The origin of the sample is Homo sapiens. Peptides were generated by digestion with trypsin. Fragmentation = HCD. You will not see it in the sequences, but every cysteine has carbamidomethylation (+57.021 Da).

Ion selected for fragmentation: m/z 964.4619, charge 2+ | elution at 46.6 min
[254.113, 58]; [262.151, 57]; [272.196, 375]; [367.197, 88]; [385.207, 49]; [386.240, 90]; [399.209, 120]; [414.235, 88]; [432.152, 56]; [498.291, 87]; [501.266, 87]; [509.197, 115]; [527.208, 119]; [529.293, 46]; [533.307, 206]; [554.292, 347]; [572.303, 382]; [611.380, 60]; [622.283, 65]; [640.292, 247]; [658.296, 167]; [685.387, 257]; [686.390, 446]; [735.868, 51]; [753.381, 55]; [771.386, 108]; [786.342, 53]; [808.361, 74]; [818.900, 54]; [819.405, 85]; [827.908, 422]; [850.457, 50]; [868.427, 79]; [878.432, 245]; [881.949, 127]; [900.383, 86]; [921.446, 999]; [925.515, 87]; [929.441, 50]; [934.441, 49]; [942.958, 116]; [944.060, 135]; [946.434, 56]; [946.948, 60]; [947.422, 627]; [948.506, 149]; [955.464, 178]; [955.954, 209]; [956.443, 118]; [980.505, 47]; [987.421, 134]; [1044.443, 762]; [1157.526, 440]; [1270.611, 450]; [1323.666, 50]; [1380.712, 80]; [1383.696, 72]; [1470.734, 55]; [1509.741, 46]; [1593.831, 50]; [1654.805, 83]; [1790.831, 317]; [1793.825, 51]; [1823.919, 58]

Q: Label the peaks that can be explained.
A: 262.151 y(2) +SR, 399.209 y(3) +H, 786.342 y(7), 900.383 y(8) +N, 987.421 y(9) +S, 1044.443 y(10) +G, 1157.526 y(11) +L, 1383.696 y(13) +IL, 1470.734 y(14) +S, 735.868 y(14)^2, 1654.805 y(16) +PS, 827.908 y(16)^2, 878.432 y(17)^2 +T, 658.296 b(6), 771.386 b(7) +L, 1270.611 b(12), 818.900 y(16)-18^2, 527.208 b(5)-18, 640.292 b(6)-18, 753.381 b(7)-18, 385.207 internal PSSI, 498.291 internal PSSIL, 819.405 y(16)-18^2 isotope

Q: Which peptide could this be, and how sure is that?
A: [Carbamyl]-ETPSSILLGSNQGSDHSR
Estimated probability: 99%

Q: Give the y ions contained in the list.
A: y2, y3, y7, y8, y9, y10, y11, y13, y14, y16 and y17.

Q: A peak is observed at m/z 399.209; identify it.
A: The signal at m/z 399.209 corresponds to y(3), namely the last 3 residues (HSR), charge 1+.

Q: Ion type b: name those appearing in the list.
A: b6, b7 and b12.